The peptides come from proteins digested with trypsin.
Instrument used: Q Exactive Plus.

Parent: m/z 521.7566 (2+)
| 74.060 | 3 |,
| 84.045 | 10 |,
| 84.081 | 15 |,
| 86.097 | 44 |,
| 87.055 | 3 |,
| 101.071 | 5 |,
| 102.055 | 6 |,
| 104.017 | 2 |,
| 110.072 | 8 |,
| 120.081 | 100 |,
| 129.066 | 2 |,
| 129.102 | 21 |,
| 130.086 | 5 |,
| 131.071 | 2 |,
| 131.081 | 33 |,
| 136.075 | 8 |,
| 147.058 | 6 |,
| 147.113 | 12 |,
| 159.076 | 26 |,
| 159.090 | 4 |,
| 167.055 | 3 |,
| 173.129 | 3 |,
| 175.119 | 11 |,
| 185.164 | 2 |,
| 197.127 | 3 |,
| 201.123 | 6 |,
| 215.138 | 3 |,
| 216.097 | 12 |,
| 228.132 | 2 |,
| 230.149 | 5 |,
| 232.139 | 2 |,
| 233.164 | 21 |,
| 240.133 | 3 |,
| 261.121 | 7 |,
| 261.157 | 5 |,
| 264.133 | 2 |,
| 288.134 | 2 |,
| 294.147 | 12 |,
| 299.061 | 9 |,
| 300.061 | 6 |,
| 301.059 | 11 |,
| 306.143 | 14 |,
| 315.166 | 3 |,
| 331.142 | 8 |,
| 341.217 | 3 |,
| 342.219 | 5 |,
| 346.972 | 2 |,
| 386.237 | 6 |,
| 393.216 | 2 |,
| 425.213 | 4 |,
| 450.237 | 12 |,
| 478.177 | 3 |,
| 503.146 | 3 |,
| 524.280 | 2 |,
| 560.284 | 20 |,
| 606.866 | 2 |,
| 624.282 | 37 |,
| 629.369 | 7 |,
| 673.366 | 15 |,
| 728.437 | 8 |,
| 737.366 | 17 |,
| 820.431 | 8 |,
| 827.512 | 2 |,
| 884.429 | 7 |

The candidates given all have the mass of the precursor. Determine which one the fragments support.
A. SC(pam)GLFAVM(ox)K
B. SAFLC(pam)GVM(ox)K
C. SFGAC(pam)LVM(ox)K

Option B, SAFLC(pam)GVM(ox)K. Per candidate, the matched b and y ions number 3 for A, 9 for B and 3 for C.

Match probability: 0.90
What each peak is: {"147.113": "y1", "294.147": "y2", "393.216": "y3", "450.237": "y4", "624.282": "y5", "737.366": "y6", "884.429": "y7", "159.076": "b2", "306.143": "b3", "129.102": "y1-H2O", "130.086": "y1-NH3", "230.149": "y2-CH4SO", "386.237": "y4-CH4SO", "560.284": "y5-CH4SO", "673.366": "y6-CH4SO", "820.431": "y7-CH4SO", "288.134": "b3-H2O", "131.081": "a2", "233.164": "internal FL-CO", "261.157": "internal FL", "331.142": "internal C(pam)GV", "478.177": "internal C(pam)GVM(ox)", "84.081": "Imm-K-NH3", "86.097": "Imm-L/I", "120.081": "Imm-F"}